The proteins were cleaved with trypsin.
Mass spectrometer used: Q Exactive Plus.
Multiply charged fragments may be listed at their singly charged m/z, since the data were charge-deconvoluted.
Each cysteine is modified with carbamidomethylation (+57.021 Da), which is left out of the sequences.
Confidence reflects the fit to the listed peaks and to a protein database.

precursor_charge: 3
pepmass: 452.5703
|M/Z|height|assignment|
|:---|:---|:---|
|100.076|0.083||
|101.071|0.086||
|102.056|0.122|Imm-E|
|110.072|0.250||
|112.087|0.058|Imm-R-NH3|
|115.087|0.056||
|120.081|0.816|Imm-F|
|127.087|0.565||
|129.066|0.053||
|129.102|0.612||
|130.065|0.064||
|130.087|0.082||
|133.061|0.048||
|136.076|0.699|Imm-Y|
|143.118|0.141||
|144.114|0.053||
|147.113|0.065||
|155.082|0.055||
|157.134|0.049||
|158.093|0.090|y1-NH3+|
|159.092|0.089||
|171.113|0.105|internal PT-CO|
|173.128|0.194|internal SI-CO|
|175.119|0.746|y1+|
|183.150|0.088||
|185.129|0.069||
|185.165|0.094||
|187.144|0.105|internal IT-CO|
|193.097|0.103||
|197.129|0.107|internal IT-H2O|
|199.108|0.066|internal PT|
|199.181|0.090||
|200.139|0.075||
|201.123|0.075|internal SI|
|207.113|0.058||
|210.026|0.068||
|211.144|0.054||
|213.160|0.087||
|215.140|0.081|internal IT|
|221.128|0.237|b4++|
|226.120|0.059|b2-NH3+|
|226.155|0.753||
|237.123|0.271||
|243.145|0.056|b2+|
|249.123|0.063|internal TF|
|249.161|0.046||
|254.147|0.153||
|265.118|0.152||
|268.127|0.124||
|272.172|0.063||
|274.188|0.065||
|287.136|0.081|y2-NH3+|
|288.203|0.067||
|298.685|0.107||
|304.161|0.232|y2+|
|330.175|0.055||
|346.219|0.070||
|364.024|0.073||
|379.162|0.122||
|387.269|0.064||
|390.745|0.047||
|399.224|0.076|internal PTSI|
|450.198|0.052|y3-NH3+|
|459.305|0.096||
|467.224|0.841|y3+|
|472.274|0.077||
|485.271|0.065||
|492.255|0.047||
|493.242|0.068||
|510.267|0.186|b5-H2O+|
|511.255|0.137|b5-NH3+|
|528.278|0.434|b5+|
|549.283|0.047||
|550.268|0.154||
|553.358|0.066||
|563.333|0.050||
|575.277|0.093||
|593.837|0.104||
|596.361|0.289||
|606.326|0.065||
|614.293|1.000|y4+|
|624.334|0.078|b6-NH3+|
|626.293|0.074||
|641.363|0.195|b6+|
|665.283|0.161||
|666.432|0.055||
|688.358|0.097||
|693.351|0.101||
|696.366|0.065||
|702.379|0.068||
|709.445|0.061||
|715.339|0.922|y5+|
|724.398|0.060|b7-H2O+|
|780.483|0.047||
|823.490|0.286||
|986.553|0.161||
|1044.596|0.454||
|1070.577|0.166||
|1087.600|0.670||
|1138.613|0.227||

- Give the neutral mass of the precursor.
  A neutral mass of 1354.689 Da follows from (m/z − 1.00728) × 3.

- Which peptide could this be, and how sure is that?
  KNPTSITFYER (secure)

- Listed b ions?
  b2, b4, b5 and b6.

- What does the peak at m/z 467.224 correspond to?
  You are looking at y3+ at m/z 467.224, which corresponds to the last 3 residues (YER), charge 1+.

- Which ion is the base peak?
  The ion y4+ gives the peak at m/z 614.293; it corresponds to the last 4 residues (FYER), charge 1+.